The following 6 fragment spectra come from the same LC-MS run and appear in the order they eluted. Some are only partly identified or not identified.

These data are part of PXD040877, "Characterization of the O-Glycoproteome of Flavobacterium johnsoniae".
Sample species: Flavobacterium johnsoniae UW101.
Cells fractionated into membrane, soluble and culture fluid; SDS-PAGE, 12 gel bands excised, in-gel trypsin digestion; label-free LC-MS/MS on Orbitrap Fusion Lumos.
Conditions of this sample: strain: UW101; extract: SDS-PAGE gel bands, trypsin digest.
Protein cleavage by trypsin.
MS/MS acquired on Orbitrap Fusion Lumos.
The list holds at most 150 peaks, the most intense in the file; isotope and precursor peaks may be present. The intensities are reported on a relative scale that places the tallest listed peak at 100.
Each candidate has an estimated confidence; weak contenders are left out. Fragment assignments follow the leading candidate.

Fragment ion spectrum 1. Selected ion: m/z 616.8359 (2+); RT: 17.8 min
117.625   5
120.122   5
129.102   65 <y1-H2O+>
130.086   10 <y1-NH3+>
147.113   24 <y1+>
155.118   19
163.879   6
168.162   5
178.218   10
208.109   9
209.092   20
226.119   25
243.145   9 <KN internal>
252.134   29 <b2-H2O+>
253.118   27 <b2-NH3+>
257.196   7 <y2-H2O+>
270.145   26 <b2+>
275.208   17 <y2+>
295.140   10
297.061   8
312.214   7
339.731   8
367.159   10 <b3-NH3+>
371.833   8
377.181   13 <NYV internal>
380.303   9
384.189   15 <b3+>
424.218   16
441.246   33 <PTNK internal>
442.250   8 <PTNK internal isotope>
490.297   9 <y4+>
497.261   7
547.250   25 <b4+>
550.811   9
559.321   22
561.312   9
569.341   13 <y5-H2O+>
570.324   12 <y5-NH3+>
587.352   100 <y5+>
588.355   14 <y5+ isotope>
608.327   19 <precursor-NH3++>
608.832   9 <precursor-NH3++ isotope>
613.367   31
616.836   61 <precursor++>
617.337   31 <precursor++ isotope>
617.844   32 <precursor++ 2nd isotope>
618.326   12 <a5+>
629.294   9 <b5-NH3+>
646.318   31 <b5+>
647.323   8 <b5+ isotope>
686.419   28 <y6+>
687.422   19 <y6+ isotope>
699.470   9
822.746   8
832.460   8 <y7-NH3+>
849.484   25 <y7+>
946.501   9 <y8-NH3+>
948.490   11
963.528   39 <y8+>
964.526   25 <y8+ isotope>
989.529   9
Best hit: (+26)-DKNYVPTNKK
Reliability: 0.85
Error: +0.9 ppm | Species: Flavobacterium johnsoniae | Neutral mass: 1231.657 Da

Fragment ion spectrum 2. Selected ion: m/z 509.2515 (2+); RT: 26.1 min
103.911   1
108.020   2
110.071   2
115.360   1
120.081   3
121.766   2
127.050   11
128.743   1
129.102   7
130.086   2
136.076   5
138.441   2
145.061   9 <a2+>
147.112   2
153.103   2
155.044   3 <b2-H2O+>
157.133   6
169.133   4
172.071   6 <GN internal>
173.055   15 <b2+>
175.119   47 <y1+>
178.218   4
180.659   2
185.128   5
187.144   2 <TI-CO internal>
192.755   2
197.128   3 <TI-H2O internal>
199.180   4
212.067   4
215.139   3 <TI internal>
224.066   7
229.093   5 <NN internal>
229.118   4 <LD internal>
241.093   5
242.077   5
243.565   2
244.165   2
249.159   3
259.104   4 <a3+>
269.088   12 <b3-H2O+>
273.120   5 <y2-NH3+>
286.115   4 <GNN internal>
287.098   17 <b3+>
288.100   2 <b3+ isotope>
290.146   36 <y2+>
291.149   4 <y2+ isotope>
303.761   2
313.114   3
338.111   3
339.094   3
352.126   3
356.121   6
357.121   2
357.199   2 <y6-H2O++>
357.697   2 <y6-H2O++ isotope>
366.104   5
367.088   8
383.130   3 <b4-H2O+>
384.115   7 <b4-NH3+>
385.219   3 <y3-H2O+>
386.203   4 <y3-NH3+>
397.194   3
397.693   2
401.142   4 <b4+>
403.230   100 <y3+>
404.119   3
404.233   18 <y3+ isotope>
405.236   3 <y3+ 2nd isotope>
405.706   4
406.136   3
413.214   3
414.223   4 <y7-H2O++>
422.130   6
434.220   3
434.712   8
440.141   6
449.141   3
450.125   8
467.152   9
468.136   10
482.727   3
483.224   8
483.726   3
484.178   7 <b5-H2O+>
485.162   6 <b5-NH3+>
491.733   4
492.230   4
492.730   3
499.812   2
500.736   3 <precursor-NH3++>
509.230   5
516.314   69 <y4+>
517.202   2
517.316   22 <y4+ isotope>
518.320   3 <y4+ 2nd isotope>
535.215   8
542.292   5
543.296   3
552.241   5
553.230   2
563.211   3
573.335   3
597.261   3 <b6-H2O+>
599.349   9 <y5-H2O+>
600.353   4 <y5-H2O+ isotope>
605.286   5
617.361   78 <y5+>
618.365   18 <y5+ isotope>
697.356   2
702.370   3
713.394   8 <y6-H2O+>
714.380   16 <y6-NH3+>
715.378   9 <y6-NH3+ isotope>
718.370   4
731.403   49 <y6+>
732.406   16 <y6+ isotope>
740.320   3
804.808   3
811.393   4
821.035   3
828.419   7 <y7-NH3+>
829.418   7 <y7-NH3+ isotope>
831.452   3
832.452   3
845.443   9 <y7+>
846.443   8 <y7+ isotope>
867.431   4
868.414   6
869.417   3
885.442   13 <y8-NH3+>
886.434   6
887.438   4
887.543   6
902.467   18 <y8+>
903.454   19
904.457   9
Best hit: N(deam)GNNTILDR
Reliability: 0.99
Error: -0.2 ppm | Species: Flavobacterium johnsoniae | Neutral mass: 1016.488 Da

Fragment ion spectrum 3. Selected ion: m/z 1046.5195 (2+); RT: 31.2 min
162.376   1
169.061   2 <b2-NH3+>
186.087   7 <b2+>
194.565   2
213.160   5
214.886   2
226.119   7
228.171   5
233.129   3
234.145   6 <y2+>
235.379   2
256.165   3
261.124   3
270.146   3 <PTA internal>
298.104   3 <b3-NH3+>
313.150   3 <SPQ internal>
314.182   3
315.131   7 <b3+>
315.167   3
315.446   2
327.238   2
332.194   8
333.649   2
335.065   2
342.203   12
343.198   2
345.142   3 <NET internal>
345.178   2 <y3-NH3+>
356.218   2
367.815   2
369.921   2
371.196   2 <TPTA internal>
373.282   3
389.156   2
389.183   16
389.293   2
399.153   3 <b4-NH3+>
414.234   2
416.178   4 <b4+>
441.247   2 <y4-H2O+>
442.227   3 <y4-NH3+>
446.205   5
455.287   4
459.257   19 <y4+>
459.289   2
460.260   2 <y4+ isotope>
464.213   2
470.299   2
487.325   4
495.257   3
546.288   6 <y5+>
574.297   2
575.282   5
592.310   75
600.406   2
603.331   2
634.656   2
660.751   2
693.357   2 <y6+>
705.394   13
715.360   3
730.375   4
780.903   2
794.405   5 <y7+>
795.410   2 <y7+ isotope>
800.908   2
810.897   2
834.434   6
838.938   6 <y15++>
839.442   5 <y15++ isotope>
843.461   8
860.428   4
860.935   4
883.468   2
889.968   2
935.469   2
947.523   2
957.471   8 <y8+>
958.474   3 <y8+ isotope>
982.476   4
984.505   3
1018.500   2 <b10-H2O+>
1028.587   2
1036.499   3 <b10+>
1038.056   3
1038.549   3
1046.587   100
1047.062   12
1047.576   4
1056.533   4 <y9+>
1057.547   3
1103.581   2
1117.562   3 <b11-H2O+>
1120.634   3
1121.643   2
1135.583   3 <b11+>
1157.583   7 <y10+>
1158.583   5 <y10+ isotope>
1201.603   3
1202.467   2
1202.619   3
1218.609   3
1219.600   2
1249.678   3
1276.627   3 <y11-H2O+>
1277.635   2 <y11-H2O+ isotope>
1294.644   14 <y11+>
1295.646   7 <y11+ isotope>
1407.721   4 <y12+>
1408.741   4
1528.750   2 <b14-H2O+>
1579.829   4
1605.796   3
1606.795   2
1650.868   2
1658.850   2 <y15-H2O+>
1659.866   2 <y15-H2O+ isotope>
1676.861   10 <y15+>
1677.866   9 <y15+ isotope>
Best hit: ANETPTALHTVYTFSPQSK
Reliability: 0.99
Error: -1.4 ppm | Species: Flavobacterium johnsoniae | Neutral mass: 2091.024 Da | Peptide ends: one end was not made by the enzyme

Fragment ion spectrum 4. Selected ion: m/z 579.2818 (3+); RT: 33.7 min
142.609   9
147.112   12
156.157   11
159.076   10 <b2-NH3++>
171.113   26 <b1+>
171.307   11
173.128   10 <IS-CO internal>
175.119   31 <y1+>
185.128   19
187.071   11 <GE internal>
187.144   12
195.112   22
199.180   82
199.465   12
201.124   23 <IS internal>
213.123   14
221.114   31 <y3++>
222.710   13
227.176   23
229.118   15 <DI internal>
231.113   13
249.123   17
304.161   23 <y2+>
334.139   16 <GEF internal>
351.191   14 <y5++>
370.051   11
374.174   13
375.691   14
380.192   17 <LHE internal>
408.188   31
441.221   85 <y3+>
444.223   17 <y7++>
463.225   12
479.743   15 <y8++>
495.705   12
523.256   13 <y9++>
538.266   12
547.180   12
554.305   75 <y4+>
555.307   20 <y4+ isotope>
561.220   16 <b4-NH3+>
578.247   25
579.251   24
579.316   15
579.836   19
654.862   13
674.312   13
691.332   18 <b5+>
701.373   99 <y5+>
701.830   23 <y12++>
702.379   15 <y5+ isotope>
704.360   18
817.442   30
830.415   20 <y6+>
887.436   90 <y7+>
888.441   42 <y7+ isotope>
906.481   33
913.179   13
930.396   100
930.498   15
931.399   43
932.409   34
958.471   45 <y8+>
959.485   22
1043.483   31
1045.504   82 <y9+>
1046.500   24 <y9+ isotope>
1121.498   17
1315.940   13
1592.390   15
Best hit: (ac)-KYEDISAGEFLHER
Reliability: 0.90
Error: +1.3 ppm | Species: Flavobacterium johnsoniae | Neutral mass: 1734.824 Da

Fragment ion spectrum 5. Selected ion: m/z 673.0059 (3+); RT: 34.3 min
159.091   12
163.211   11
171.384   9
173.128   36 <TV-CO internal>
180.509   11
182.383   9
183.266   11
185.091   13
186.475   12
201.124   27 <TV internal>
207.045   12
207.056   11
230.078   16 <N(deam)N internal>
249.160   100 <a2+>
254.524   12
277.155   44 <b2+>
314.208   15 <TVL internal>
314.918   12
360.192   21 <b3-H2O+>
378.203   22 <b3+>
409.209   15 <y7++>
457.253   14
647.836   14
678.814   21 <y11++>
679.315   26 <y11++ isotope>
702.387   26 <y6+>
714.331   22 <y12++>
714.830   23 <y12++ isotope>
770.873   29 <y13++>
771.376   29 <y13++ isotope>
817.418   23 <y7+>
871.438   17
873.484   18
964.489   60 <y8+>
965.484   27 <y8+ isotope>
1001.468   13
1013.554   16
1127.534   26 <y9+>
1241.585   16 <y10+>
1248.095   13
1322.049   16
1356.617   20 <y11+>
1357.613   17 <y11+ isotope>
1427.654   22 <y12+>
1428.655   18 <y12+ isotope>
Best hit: LYTVLAN(deam)NYFDANQNKK
Reliability: 0.85
Could also be: LYTVLANN(deam)YFDANQNKK [0.15]
Positional isomers that this scan does not fully resolve.
Error: +0.3 ppm | Species: Flavobacterium johnsoniae | Neutral mass: 2015.996 Da

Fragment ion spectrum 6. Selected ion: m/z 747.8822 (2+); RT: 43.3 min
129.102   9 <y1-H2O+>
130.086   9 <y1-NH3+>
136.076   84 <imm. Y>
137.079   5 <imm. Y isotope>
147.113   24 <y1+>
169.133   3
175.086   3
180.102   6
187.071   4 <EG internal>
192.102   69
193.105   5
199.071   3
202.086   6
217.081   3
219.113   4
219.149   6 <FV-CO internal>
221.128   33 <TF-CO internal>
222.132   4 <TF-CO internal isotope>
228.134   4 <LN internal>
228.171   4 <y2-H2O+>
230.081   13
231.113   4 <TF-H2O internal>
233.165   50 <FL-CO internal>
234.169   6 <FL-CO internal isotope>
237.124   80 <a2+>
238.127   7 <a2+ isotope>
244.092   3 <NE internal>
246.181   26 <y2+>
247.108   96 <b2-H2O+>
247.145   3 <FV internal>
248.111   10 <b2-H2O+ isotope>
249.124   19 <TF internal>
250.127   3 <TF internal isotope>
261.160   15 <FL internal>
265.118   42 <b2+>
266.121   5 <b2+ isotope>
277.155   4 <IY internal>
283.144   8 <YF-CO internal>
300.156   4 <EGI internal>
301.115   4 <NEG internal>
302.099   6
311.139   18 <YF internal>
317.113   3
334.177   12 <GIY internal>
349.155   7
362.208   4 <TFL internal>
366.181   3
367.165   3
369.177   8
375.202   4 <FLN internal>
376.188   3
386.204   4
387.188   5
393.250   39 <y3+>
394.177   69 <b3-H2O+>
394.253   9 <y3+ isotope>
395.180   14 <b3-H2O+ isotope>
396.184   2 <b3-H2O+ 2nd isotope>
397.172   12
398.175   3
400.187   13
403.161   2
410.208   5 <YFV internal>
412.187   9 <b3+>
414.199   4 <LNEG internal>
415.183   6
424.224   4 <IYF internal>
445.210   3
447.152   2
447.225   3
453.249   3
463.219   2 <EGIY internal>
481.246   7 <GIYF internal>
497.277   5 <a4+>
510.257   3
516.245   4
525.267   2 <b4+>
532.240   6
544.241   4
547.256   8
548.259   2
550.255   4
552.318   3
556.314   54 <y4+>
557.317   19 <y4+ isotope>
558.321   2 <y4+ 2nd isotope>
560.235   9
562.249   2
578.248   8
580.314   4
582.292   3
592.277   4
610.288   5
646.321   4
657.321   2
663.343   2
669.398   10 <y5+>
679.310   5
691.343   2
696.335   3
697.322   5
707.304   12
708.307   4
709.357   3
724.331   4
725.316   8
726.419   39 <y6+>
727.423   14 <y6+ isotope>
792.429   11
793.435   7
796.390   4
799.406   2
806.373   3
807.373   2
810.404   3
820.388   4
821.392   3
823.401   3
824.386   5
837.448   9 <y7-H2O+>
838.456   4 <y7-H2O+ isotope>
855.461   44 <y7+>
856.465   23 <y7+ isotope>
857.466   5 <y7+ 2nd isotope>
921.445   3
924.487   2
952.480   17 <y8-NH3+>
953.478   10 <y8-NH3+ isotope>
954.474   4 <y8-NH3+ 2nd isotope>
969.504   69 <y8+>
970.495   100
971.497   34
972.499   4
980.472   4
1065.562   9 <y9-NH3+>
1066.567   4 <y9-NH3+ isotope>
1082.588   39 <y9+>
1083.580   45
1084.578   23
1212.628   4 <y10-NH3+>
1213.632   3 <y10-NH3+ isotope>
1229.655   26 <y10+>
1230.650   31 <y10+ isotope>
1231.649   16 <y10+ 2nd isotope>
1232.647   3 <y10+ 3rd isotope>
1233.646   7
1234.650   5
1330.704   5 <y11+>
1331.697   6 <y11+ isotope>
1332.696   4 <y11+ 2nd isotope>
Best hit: YTFLNEGIYFVK at M+1
Reliability: 0.70
Could also be: YTFLN(deam)EGIYFVK [0.20]
The extra dalton could be deamidation or an isotope peak.
Species: Flavobacterium johnsoniae | Neutral mass: 1493.750 Da (M+1 peak)